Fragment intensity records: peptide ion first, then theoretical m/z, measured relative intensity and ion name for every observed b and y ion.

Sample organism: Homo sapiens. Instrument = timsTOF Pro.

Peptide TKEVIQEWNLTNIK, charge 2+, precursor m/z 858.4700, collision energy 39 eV
1486.790; 18.2 (y12)
1357.747; 31.8 (y11)
1258.679; 40.9 (y10)
1241.652; 81.8 (b10)
1145.595; 84.9 (y9)
1128.568; 69.7 (b9)
1017.536; 56.1 (y8)
1014.525; 83.3 (b8)
888.494; 42.4 (y7)
828.446; 75.8 (b7)
702.414; 51.5 (y6)
699.404; 77.3 (b6)
588.372; 34.8 (y5)
571.345; 68.2 (b5)
475.287; 39.4 (y4)
458.261; 86.4 (b4)
374.240; 98.5 (y3)
359.193; 100.0 (b3)
230.150; 75.8 (b2)

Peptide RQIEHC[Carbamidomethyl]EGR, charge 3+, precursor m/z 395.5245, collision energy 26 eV
658.273; 16.2 (y5)
527.294; 88.2 (b4)
521.214; 76.5 (y4)
398.251; 77.9 (b3)
361.183; 100.0 (y3)

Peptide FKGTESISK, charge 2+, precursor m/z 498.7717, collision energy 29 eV
849.468; 53.7 (y8)
721.373; 100.0 (y7)
664.351; 37.3 (y6)
650.314; 39.6 (b6)
563.304; 20.9 (y5)
434.261; 25.4 (y4)
347.229; 32.1 (y3)
276.171; 49.2 (b2)
234.145; 38.1 (y2)

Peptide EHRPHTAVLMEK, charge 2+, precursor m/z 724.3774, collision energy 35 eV
1181.646; 12.5 (y10)
1172.599; 46.2 (b10)
1041.559; 66.3 (b9)
928.492; 72.5 (y8)
928.475; 16.2 (b8)
829.406; 13.7 (b7)
791.433; 43.8 (y7)
657.322; 100.0 (b5)
619.348; 60.0 (y5)
520.280; 72.5 (y4)
520.263; 26.2 (b4)
423.210; 55.0 (b3)
407.196; 51.3 (y3)
276.155; 25.0 (y2)